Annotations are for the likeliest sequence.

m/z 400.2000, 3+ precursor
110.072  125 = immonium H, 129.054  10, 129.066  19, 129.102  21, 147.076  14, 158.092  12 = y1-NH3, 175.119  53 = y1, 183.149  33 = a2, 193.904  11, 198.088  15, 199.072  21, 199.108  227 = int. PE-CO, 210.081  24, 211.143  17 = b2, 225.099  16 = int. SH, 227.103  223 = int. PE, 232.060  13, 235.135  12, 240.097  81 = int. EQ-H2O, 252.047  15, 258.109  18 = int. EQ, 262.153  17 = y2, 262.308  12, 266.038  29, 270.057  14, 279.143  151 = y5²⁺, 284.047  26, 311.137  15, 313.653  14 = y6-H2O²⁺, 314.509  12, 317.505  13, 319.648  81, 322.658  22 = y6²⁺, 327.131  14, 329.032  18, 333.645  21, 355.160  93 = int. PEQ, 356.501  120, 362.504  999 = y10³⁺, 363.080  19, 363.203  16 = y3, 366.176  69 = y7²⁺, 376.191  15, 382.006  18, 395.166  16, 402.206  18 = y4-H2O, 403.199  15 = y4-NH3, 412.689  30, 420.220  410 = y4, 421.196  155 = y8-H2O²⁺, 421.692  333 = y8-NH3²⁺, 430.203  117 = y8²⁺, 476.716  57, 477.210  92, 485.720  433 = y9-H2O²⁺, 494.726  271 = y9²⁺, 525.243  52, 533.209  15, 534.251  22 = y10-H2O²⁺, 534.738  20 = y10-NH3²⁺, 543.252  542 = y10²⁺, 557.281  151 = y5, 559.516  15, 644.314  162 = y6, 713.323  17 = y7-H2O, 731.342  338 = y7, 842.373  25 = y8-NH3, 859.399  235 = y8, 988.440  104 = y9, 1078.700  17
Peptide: LPEQSSHGTSR, 99%
PTMs: none | Elemental formula: C48H79N17O19 | Error: +3.6 ppm | Bond coverage: 10 of 10 | Protein match: Glutamate receptor ionotropic, delta-1 (GRID1, Q9ULK0) | Protein positions: 931-941 | Organism: Homo sapiens | Neutral mass: 1197.578 Da | Order not shown by the fragments: none

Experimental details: The sample analysed here came from Homo sapiens. Peptide fragmentation: HCD.